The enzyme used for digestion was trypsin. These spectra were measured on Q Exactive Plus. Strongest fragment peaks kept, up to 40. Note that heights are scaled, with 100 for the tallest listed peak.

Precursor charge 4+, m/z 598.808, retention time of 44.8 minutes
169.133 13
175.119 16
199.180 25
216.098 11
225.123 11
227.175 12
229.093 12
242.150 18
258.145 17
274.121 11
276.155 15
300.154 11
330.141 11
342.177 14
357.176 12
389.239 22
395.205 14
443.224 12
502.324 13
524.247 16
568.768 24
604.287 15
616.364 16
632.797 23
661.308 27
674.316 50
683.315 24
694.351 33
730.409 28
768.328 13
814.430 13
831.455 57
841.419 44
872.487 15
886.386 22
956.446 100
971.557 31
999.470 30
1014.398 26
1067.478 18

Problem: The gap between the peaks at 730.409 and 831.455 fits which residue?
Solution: gap=101.046; residue=threonine (T); residue mass=101.048

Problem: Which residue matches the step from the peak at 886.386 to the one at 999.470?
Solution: Subtraction gives 113.084, which matches the residue mass of leucine or isoleucine (L/I) (113.084).

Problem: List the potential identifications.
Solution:
* LC[Carbamidomethyl]QHFEALHAGTPVTNNLLEK	confident

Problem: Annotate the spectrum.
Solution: y2+ = 276.16, y3+ = 389.24, y4+ = 502.32, y5+ = 616.36, y6+ = 730.41, y7+ = 831.46, b2+ = 274.12, b7+ = 886.39, b8+ = 999.47, b9++ = 568.77, b10++ = 604.29, b11++ = 632.80, b12++ = 683.32, y2-H2O+ = 258.15, y7-NH3+ = 814.43, b12-H2O++ = 674.32, internal-LL-CO = 199.18, internal-TN = 216.10, internal-LL = 227.18, internal-NN = 229.09, internal-TNN = 330.14, internal-NNL = 342.18, internal-TNNL = 443.22

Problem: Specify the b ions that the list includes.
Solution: b2, b7, b8, b9, b10, b11 and b12.